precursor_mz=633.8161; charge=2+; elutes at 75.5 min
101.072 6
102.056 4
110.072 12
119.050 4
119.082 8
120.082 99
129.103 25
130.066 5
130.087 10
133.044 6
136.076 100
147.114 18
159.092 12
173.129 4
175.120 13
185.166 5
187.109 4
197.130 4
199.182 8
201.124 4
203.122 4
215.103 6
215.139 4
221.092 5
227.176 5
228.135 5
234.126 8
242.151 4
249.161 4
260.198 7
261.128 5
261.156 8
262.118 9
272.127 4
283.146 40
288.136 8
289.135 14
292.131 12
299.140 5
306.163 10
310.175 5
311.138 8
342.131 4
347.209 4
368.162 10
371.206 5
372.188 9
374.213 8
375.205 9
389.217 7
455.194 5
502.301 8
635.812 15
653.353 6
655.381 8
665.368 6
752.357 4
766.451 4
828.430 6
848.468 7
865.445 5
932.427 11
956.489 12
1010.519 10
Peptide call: FYGAYYLQNK, firm
Monoisotopic mass: 1265.6081 Da
Error: +7.6 ppm
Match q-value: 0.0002
Protein's organism: Candida albicans
Precursor neutral mass: 1265.618 Da
Order not fixed by the main ion series: F1-Y2
Interpreted peaks: imm Q (101.072), imm F (120.082), y(1)-18 (129.103), y(1)-17 (130.087), imm Y (136.076), y(1) (147.114), int(YG) (221.092), int(LQ) (242.151), y(2) (261.156), a(2) (283.146), int(YGA) (292.131), b(2) (311.138), b(3) (368.162), y(3)-18 (371.206), y(3)-17 (372.188), y(3) (389.217), int(YGAY) (455.194), y(4) (502.301), y(5) (665.368), y(6) (828.430), y(8) (956.489)

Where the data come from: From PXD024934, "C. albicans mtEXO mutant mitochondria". Source species: Candida albicans. Experimental condition: material: isolated mitochondria; extract: FASP trypsin digest. Proteolysis was carried out with trypsin. Measured on LTQ Orbitrap Elite (HCD).